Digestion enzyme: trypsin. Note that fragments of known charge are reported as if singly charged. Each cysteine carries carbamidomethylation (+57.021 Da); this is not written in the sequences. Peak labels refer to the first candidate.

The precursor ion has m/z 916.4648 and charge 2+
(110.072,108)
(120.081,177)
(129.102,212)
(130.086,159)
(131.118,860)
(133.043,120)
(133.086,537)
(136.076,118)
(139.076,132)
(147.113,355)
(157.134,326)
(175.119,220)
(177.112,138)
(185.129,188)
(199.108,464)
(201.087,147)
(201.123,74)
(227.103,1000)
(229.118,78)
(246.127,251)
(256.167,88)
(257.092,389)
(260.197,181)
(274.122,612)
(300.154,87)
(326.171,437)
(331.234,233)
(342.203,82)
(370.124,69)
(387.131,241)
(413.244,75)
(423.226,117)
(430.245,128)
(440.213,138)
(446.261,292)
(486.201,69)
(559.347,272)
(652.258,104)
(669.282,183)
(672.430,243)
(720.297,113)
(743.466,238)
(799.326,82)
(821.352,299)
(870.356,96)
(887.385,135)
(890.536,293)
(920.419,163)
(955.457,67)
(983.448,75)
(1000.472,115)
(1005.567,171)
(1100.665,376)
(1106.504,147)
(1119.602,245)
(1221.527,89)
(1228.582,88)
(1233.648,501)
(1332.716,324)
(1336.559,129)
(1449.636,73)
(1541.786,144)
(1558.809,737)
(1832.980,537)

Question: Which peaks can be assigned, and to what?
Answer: 1558.809 is y14 | 274.122 is b2 | 1233.648 is y11 | 326.171 is int. PEV | 147.113 is y1 | 1332.716 is y12 | 890.536 is y8 | 446.261 is y4 | 559.347 is y5 | 246.127 is a2 | 1119.602 is y10 | 672.430 is y6 | 387.131 is int. CPE | 743.466 is y7 | 331.234 is y3 | 129.102 is y1-H2O | 669.282 is int. PEVNND | 260.197 is y2 | 120.081 is immonium F | 1005.567 is y9 | 130.086 is y1-NH3 | 1541.786 is y14-NH3 | 440.213 is int. PEVN | 133.043 is immonium C(cam) | 300.154 is int. LDA | 342.203 is int. LLD | 486.201 is int. CPEV

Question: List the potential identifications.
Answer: ICPEVNNDFALLDALK [high, 99%]

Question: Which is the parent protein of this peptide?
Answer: Pre-rRNA-processing protein TSR1 homolog (LOC118262148, A0A9R0E2N4, Spodoptera frugiperda), residues 134 to 149 (not unique: other genes encoding it, 1).

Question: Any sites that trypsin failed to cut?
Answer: No, none.